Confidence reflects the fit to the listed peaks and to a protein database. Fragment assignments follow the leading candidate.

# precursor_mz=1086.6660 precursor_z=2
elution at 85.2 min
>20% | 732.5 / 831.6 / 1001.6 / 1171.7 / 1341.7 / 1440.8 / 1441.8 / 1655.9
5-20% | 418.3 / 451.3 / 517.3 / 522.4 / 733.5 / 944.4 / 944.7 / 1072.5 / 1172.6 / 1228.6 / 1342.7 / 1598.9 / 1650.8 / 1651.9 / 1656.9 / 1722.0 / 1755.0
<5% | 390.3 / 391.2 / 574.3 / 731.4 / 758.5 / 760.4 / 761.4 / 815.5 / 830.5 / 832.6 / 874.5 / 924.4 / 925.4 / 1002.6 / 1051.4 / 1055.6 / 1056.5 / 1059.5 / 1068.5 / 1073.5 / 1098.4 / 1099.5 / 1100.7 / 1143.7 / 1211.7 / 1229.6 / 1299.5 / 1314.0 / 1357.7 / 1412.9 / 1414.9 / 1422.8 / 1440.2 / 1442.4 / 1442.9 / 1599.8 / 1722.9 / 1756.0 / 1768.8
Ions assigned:
- y1 +K(+304.21), 451.3
- y2 +A, 522.4
- y4 +PL, 732.5
- y5 +V, 831.6
- y6 +I, 944.7
- y7 +G, 1001.6
- y8 +V, 1100.7
- y10 +EQ, 1357.7
- y11 +G, 1414.9
- y13 +PS, 1598.9
- y14 +G, 1655.9
- y15 +V, 1755.0
- b1 +(+304.21)-L, 418.3
- b2 +V, 517.3
- b3 +G, 574.3
- b5 +PS, 758.5
- b6 +G, 815.5
- b7 +E, 944.4
- b8 +Q, 1072.5
- b9 +V, 1171.7
- b10 +G, 1228.6
- b11 +I, 1341.7
- b12 +V, 1440.8
- b14 +PL, 1650.8
- b15 +A, 1722.0
- b8-NH3, 1055.6
- b12-H2O, 1422.8
- a1, 390.3
- a9, 1143.7
- y4 13C, 733.5
- y5 13C, 832.6
- y7 13C, 1002.6
- b8-NH3 13C, 1056.5
- b8 13C, 1073.5
- b9 13C, 1172.6
- b10 13C, 1229.6
- b11 13C, 1342.7
- b12 13C, 1441.8
- y13 13C, 1599.8
- b14 13C, 1651.9
- y14 13C, 1656.9
- b15 13C, 1722.9
- y15 13C, 1756.0
Peptide call: (+304.21)-LVGPSGEQVGIVPLAK(+304.21)
Chance of being right: 98%
Elemental formula: C87[13C]14H172N20[15N]4O27
Calculated monoisotopic mass: 2171.3175 Da
Mass error: -0.0 ppm
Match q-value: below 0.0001
Source protein: Translation initiation factor IF-3 (infC, A0ABY3WPP9)
Species: Streptomyces formicae
Observed mass: 2171.317 Da
Order not shown by the fragments: P4-S5, P13-L14

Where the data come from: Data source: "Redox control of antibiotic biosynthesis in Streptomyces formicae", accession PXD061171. organism=Streptomyces formicae. Experimental condition: material: whole-cell biomass; medium: SFM agar; time: 5 days growth. Peptides were generated by digestion with trypsin. Spectra from Orbitrap Eclipse, fragmentation method CID. Fragment m/z values are accurate only to about 0.5.